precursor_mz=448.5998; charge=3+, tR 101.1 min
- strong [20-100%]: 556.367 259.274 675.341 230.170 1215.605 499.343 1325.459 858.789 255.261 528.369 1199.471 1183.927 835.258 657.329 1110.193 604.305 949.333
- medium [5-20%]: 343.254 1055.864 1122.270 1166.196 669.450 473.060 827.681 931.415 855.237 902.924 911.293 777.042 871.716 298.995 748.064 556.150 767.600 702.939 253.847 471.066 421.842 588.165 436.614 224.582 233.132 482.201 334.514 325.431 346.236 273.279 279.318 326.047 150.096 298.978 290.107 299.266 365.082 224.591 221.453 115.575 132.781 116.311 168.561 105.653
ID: [+229.1629]-LVGGLASENVR [confident, 99%]
Modified residues: a TMT 6/10/11-plex tag on the N-terminus
Elemental formula: C55[13C]4H103N16[15N]O18
Precursor error: +0.3 ppm
Matched intensity: 26%
Bonds covered: 5 of 10
Residues whose order the peaks leave open: V2-G3, S7-R11
Peak annotations:
mz,ion
604.305,y5+
675.341,y6+
343.254,b1+
499.343,b3+
556.367,b4+
669.450,b5+
657.329,y6-H2O+
528.369,a4+
230.170,intact tag

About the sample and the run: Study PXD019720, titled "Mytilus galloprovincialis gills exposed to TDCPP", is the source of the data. The sample material stems from Mytilus galloprovincialis. Digest: trypsin. Spectra from LTQ Orbitrap Elite.